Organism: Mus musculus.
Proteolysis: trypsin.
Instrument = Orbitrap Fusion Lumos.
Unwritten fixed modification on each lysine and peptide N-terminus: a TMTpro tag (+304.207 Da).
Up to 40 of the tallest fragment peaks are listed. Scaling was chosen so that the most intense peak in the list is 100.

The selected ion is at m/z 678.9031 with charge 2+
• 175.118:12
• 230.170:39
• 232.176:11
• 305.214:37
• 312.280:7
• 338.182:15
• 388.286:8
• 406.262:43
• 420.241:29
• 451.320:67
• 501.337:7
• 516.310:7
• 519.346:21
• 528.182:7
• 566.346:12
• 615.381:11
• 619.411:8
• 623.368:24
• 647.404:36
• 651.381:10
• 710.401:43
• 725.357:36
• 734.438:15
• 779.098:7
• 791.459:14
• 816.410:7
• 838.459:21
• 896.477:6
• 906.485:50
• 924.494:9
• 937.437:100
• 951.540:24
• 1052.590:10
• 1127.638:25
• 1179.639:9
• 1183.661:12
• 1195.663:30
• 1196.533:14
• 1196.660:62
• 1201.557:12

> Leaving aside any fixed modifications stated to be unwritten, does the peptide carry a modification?
No.

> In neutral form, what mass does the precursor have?
The m/z less the proton mass (1.00728), all multiplied by 2, is 1355.792 Da.

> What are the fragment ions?
451.320 y1, 566.346 y2, 623.368 y3, 710.401 y4, 838.459 y5, 951.540 y6, 406.262 b1, 519.346 b2, 647.404 b3, 734.438 b4, 791.459 b5, 906.485 b6, 501.337 b2-H2O, 619.411 a3, 305.214 cleaved tag

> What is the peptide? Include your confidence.
TLQSGDK [confident]

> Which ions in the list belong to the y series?
y1, y2, y3, y4, y5 and y6.

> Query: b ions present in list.
b1, b2, b3, b4, b5 and b6.